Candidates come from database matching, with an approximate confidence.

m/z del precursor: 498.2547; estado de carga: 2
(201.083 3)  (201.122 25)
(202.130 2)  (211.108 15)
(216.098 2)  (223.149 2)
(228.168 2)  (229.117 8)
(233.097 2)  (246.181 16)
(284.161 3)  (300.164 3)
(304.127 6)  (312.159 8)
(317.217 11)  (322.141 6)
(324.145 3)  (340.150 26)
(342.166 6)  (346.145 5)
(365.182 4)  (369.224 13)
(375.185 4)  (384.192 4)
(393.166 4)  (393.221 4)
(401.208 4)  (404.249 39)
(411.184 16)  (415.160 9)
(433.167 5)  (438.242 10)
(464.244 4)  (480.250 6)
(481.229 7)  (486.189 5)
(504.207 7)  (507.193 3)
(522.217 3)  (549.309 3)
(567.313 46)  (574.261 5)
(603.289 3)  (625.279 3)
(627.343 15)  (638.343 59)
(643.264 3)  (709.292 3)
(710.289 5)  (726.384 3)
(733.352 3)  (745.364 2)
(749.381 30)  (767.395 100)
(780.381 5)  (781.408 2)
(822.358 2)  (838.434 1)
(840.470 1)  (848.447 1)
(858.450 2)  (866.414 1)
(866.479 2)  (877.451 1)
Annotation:
246.181 → y2 +VK
317.217 → y3 +A
404.249 → y4 +S
567.313 → y5 +Y
284.161 → y5++
638.343 → y6 +A
767.395 → y7 +E
866.479 → y8 +V
229.117 → b2 +EV
549.309 → y5-H2O
749.381 → y7-H2O
848.447 → y8-H2O
211.108 → b2-H2O
340.150 → b3-H2O
411.184 → b4-H2O
574.261 → b5-H2O
201.122 → a2
304.127 → internal AYS-H2O
322.141 → internal AYS
Leading candidate: EVEAYSAVK, near certain
Mods: none | Molecular formula: C44H70N10O16 | Calculated mass: 994.4971 Da | Share of listed intensity explained: 69% | Backbone bonds with an ion: 7 of 8 | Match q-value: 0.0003 | Stretches of unproven order: V8-K9

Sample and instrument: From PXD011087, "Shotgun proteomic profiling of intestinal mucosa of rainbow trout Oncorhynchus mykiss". The material is from Oncorhynchus mykiss. The digestion used trypsin. Measured on TripleTOF 5600.